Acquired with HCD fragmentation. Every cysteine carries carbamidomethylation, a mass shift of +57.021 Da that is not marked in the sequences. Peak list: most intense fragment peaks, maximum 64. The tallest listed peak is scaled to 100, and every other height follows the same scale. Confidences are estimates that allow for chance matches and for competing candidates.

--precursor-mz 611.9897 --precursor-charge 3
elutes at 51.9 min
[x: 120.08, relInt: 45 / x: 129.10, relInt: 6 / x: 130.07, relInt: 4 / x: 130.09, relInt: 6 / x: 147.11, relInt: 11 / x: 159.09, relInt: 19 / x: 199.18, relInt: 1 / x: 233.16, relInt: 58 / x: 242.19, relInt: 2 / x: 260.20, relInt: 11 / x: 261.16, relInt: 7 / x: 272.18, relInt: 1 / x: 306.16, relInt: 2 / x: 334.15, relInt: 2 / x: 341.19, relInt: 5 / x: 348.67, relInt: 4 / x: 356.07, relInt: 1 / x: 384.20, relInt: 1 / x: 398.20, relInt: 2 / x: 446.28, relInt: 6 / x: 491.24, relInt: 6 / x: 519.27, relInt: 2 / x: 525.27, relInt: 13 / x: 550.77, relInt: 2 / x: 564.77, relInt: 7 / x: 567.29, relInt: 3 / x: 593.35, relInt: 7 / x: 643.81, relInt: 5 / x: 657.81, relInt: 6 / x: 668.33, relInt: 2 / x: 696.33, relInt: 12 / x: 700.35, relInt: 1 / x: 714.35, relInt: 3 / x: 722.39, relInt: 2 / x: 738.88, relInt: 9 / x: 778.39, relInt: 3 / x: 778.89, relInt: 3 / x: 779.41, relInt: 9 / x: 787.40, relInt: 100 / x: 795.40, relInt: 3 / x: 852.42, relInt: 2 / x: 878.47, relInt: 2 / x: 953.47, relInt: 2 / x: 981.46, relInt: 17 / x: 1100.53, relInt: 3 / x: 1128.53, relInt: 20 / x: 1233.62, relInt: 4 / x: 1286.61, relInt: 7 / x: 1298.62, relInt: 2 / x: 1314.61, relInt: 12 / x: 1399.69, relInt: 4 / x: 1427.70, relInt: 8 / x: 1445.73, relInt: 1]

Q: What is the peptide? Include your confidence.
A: FIPSRPEEVGEFWLK 99%

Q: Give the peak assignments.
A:
| m/z | ion |
|---|---|
| 120.08 | imm F |
| 129.10 | y1-H2O |
| 130.09 | y1-NH3 |
| 147.11 | y1 |
| 159.09 | imm W |
| 233.16 | a2 |
| 242.19 | y2-H2O |
| 260.20 | y2 |
| 261.16 | b2 |
| 306.16 | internal-FW-CO |
| 334.15 | internal-FW |
| 341.19 | b6-NH3++ |
| 446.28 | y3 |
| 519.27 | b9-H2O++ |
| 525.27 | y13+++ |
| 567.29 | internal-PSRPE |
| 593.35 | y4 |
| 696.33 | internal-PSRPEE |
| 722.39 | y5 |
| 738.88 | y12++ |
| 778.39 | y13-H2O++ |
| 778.89 | y13-H2O++ isotope |
| 779.41 | y6 |
| 787.40 | y13++ |
| 878.47 | y7 |
| 1233.62 | y10 |